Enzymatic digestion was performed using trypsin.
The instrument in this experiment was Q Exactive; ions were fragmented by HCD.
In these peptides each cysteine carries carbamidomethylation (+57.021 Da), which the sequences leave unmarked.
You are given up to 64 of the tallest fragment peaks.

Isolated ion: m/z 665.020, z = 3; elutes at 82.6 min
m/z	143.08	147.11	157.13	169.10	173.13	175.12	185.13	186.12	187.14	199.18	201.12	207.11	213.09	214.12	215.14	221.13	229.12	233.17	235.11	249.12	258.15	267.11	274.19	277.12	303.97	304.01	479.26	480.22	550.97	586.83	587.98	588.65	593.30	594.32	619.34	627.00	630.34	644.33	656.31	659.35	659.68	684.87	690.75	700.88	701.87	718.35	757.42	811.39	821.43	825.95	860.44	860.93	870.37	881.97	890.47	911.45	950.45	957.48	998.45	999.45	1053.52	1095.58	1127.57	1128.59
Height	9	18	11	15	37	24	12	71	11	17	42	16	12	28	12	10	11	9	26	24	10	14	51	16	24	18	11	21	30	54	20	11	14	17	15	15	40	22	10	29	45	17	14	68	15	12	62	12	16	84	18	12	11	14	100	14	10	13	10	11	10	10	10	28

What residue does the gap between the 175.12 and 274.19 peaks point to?
A residue mass of 99.07, that of valine (V), matches the observed gap of 99.07.

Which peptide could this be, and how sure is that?
NVEHILDSLRNEGIEVR
Chance of being right: 99%

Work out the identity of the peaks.
173.13 -> internal SL-CO, 175.12 -> y1, 186.12 -> a2, 201.12 -> internal SL, 214.12 -> b2, 229.12 -> internal VE, 267.11 -> internal EH, 274.19 -> y2, 479.26 -> internal VEHI, 480.22 -> b4, 550.97 -> y14^3+, 586.83 -> y10^2+, 593.30 -> b5, 627.00 -> y16^3+, 644.33 -> y11^2+, 659.35 -> p-NH3^3+, 659.68 -> p-NH3^3+ 13C, 700.88 -> y12^2+, 757.42 -> y13^2+, 821.43 -> b7, 825.95 -> y14^2+, 860.44 -> b15^2+, 881.97 -> y15-NH3^2+, 890.47 -> y15^2+